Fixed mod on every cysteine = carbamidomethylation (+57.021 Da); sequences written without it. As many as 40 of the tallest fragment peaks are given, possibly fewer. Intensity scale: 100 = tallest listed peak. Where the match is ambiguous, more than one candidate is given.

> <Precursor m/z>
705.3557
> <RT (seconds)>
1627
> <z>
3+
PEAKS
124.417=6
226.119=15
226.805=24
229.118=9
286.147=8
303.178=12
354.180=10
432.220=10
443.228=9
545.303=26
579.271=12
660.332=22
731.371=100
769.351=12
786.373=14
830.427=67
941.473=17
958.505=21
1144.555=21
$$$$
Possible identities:
- AATAGAANSAALDAQVADIEQR	fairly confident, 90%
Formula: C86H144N28O34 | Monoisotopic mass: 2113.0400 Da | Backbone bonds with an ion: 10 of 21 | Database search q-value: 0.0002 | Measured neutral mass: 2113.045 Da
Peak identities: 303.178 -> y2; 432.220 -> y3; 545.303 -> y4; 660.332 -> y5; 731.371 -> y6; 830.427 -> y7; 958.505 -> y8; 1144.555 -> y10; 443.228 -> b6; 786.373 -> b10; 286.147 -> y2-NH3; 941.473 -> y8-NH3; 226.119 -> b3-H2O; 354.180 -> b5-H2O; 769.351 -> b10-NH3; 229.118 -> int. LD

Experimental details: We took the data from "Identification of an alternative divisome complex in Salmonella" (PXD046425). This one is from Salmonella enterica subsp. enterica serovar Typhimurium str. SL1344. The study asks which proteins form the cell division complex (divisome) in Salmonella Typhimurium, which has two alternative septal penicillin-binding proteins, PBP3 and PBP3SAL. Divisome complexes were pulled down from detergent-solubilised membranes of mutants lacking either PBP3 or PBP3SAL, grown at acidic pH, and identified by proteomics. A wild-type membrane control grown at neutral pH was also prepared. The sample: strain: SL1344; material: membrane protein pull-down; genotype: deletion of PBP3SAL; medium: LB pH 4.6; time: mid-exponential phase; extract: NP-40 solubilised membrane proteins. Proteins were digested with trypsin. Instrument used: Orbitrap Exploris 240.